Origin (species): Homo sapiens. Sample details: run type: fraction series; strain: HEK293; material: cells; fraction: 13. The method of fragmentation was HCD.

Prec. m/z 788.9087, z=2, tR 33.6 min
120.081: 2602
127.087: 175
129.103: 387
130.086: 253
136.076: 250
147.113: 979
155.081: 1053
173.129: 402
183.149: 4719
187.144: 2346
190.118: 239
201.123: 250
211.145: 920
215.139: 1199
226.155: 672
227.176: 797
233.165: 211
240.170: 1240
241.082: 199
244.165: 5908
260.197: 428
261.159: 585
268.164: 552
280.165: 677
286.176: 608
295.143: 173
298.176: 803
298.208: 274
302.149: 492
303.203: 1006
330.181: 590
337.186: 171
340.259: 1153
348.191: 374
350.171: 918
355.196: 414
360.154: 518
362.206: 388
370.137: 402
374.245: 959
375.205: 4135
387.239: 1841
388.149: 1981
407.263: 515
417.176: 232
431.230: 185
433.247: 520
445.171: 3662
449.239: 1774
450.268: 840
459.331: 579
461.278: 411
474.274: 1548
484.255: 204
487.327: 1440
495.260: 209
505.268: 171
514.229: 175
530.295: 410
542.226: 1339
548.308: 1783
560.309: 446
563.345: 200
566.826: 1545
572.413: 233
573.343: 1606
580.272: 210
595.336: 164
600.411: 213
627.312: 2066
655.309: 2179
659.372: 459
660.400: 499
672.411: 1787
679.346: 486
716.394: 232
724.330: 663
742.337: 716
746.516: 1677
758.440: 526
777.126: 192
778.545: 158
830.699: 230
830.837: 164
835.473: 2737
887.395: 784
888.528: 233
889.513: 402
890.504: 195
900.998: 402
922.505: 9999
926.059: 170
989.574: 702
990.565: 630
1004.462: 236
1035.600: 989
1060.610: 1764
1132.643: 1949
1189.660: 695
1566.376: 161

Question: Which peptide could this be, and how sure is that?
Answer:
1. [Gln->pyro-Glu]-QEFGPISYVVVMPK 0.99

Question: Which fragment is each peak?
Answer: imm(F) (120.081); internal GP-CO (127.087); y1-H2O (129.103); y1-NH3 (130.086); imm(Y) (136.076); y1 (147.113); internal GP (155.081); internal IS-CO (173.129); internal PI-CO (183.149); internal IS (201.123); internal PI (211.145); y2-H2O (226.155); b2 (241.082); y2 (244.165); internal GPI (268.164); internal PIS-H2O (280.165); internal PIS (298.176); internal FGP (302.149); internal SYV (350.171); internal GPIS (355.196); a3 (360.154); internal YVV (362.206); b3-H2O (370.137); y3 (375.205); b3 (388.149); a4 (417.176); b4 (445.171); internal SYVV (449.239); internal YVVV (461.278); y4 (474.274); a5 (514.229); b5 (542.226); internal PISYV (560.309); y10++ (566.826); y5 (573.343); y11++ (595.336); a6 (627.312); b6 (655.309); internal PISYVV (659.372); y6 (672.411); b7-H2O (724.330); b7 (742.337); y7 (835.473); b8-H2O (887.395); y8 (922.505); b9 (1004.462); y10 (1132.643); y11 (1189.660)

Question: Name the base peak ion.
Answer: m/z 922.505 is due to y8, that is, the last 8 residues (SYVVVMPK), charge 1+.

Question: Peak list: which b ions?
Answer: b2, b3, b4, b5, b6, b7 and b9.